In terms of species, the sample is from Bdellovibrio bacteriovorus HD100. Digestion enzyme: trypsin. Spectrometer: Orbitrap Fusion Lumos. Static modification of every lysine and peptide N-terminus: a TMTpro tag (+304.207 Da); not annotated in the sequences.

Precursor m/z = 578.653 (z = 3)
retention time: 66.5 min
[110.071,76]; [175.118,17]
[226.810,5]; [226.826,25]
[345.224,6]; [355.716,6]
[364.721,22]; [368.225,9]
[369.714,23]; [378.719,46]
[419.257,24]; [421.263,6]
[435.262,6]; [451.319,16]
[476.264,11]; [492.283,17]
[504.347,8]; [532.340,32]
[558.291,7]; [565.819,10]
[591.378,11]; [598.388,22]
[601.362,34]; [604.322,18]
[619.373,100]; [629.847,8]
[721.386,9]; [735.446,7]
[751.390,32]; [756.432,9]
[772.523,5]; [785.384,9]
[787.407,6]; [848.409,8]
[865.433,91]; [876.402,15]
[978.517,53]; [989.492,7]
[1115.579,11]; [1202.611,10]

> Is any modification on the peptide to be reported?
No, none to report.

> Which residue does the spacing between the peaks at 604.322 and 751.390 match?
That is a gap of 147.068, so it matches phenylalanine (F) (residue mass 147.068).

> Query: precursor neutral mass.
Computed: 1732.937 Da. Method: (m/z − 1.00728) × 3.

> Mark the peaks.
y1 +R = 175.118; y3 +AV = 345.224; y4 +M = 476.264; y5 +Q = 604.322; y6 +F = 751.390; y7 +N = 865.433; y8 +L = 978.517; y9 +H = 1115.579; y9++ = 558.291; y10 +S = 1202.611; b1 +N = 419.257; b2 +L = 532.340; b3 +S = 619.373; b4 +H = 756.432; b4++ = 378.719; b5++ +L = 435.262; b6++ +N = 492.283; b7++ +F = 565.819; b8++ +Q = 629.847; y7-NH3 = 848.409; b3-H2O = 601.362; b4-H2O++ = 369.714; a2 = 504.347; a3 = 591.378; Imm-H = 110.071

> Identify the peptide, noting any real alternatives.
* NLSHLNFQMAVR - 0.99

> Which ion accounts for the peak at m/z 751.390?
The ion y6 accounts for m/z 751.390: the last 6 residues (FQMAVR), charge 1+.

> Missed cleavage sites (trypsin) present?
None present.